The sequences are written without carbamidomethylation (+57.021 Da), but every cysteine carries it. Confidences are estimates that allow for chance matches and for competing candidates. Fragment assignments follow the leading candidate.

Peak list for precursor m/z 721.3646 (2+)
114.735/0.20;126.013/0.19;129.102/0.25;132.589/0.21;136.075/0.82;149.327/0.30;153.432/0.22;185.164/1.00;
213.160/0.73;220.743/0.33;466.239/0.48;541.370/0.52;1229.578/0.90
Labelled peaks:
mz,ion
466.239,y4
1229.578,y11
213.160,b2
129.102,y1-H2O
185.164,a2
Candidates:
1. IVATSFDEIFDGK	about even, 60%

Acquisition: Organism of origin: Staphylococcus aureus. Proteolysis was carried out with trypsin. Data were collected on Orbitrap Fusion Lumos.